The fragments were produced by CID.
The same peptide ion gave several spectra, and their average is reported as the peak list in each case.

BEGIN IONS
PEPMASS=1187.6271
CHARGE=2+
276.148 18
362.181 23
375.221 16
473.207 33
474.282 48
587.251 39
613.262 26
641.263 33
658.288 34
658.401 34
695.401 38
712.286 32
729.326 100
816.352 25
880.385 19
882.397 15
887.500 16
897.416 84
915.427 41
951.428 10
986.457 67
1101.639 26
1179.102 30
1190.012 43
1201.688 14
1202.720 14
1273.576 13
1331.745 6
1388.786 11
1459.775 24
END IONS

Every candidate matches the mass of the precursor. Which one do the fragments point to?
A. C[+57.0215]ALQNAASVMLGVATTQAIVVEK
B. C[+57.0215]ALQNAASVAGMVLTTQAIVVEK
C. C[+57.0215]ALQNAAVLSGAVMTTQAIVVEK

B.

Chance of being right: 99%
Peak annotations: [(729.326, "b7"), (897.416, "b9-H2O"), (986.457, "b10"), (474.282, "y4"), (915.427, "b9"), (587.251, "b5"), (658.401, "y6"), (658.288, "b6"), (473.207, "b4"), (641.263, "b6-NH3"), (712.286, "b7-NH3"), (1179.102, "precursor-NH3²⁺"), (1101.639, "y10"), (816.352, "b8"), (1459.775, "y14"), (276.148, "y2"), (375.221, "y3"), (887.500, "y8"), (1273.576, "b13"), (1388.786, "y13"), (1331.745, "y12")]